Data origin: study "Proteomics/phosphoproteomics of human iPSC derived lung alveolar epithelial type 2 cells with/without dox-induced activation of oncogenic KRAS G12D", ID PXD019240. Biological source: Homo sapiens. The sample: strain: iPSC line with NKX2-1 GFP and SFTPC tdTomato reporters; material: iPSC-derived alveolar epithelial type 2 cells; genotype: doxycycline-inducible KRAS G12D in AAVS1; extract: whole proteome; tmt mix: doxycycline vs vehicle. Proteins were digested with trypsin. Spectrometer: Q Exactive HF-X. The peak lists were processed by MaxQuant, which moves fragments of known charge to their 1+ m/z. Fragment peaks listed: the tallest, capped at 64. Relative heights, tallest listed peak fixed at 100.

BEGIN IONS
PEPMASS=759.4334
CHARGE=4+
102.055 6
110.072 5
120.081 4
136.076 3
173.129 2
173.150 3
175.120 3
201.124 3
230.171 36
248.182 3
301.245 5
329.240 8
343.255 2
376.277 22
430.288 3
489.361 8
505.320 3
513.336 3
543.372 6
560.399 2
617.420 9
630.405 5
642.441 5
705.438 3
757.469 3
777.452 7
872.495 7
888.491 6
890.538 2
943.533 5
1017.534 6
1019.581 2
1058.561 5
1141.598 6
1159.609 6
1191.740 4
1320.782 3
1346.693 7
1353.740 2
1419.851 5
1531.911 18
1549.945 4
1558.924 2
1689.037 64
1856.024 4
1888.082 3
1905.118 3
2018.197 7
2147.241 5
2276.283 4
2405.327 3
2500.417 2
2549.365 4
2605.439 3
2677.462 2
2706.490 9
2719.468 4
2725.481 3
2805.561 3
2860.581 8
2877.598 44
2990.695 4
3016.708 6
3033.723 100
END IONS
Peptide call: [+229.1629]-VTSLEEELTDLRVEK[+229.1629]ESLEK[+229.1629]
Probability: 98%
PTMs: a TMT 6/10/11-plex tag on the N-terminus, a TMT 6/10/11-plex tag on K15 and a TMT 6/10/11-plex tag on K20; From protein: FK506-binding protein 15 (FKBP15, Q5T1M5); Precursor neutral mass: 3033.704 Da; Stretches of unproven order: S3-L4, T9-D10, L11-R12, K15-E16, S17-L18
Annotation: E immonium = 102.055; cleaved tag = 230.171; a1 = 301.245; b1 = 329.240; y1 = 376.277; b2 = 430.288; y2 = 505.320; b4 = 630.405; y4 = 705.438; b6 = 888.491; b7 = 1017.534; y6 = 1191.740; y7 = 1320.782; b10 = 1346.693; y19^2 = 1353.740; y8 = 1419.851; y9-NH3 = 1558.924; y10 = 1689.037; y12-NH3 = 1888.082; y12 = 1905.118; y13 = 2018.197; y14 = 2147.241; y15 = 2276.283; y16 = 2405.327; y17-H2O = 2500.417; y18 = 2605.439; y19 = 2706.490